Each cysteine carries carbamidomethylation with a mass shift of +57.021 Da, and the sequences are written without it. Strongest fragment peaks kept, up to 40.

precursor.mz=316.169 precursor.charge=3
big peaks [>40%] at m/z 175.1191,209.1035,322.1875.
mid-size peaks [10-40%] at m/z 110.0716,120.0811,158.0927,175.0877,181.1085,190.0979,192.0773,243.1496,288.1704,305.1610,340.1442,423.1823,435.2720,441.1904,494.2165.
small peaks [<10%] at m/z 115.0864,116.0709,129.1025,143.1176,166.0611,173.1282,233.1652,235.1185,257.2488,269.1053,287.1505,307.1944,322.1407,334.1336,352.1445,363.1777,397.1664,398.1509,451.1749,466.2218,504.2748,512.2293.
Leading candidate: AHMTAIFR
Reliability: high, 99%
Calculated mass: 945.4855 Da
Share of listed intensity explained: 71%
Source protein: Transcriptional regulator, LuxR family (VC_2702, Q9KNN0)
Taxon: Vibrio cholerae
Fragment ions:
H immonium: 110.0716
F immonium: 120.0811
y1-NH3: 158.0927
y1: 175.1191
a2: 181.1085
b2: 209.1035
internal-HM: 269.1053
y2-NH3: 305.1610
y2: 322.1875
b3: 340.1442
b4-H2O: 423.1823
y3: 435.2720
b4: 441.1904
b5-H2O: 494.2165
b5: 512.2293

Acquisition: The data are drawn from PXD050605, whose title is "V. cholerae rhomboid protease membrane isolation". The sample was sourced from Vibrio cholerae O1 biovar El Tor str. N16961. Sample details: strain: N16961; material: membrane fraction; fraction: gel band 10. Protease for the digest: trypsin. The measurements were made on Orbitrap Fusion Lumos.